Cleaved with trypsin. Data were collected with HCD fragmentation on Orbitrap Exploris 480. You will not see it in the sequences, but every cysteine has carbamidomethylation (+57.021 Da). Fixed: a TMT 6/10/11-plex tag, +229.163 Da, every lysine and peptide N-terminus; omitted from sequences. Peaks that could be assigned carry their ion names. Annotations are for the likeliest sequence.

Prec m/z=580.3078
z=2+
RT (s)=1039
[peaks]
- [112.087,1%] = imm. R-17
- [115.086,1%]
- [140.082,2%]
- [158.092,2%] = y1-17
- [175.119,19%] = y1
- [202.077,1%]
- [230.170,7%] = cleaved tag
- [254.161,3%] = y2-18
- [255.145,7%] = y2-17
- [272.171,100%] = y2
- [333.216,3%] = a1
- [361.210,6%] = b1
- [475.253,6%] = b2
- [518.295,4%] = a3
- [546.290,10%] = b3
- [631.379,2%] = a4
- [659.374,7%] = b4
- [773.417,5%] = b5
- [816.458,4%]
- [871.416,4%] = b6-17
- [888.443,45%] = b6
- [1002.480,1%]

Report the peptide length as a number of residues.
Length: 8 residues.

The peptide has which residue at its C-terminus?
It is arginine (R).

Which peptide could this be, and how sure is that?
MNAINDPR (confidence 0.99)

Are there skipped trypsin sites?
Missed sites: 0.

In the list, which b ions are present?
b1, b2, b3, b4, b5 and b6.

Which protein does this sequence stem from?
Fused isobutyryl-CoA mutase (icmF, A0A1Z3W583, Chryseobacterium indologenes), residues 252 to 259; the same sequence is also encoded elsewhere (other genes: 1).

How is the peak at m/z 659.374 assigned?
Peak m/z 659.374 -> b4: the first 4 residues (MNAI), charge 1+.